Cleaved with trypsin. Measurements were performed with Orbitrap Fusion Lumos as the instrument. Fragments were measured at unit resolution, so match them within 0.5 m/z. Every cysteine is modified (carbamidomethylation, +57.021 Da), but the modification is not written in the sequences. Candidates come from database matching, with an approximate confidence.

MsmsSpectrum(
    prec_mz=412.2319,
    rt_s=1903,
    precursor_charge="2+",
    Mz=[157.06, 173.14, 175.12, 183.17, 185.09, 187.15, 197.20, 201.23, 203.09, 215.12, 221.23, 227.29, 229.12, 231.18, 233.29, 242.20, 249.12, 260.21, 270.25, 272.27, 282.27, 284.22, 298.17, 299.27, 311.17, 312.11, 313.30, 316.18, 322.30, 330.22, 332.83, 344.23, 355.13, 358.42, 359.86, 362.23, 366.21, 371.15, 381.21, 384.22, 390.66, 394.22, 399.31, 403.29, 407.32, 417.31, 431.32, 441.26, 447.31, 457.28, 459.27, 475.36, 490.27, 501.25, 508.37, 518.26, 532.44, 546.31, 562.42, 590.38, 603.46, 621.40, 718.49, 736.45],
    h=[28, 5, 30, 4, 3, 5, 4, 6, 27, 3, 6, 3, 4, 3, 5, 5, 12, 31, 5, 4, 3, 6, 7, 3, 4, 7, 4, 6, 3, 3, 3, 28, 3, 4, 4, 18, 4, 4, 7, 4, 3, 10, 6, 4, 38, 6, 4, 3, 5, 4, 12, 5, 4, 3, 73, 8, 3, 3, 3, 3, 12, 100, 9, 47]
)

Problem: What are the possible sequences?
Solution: SDLTFLK
Certainty: near certain

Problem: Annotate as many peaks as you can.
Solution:
175.12 a2
185.09 b2-H2O
203.09 b2
242.20 y2-H2O
260.21 y2
298.17 b3-H2O
316.18 b3
407.32 y3
417.31 b4
508.37 y4
546.31 b5-H2O
603.46 y5-H2O
621.40 y5
718.49 y6-H2O
736.45 y6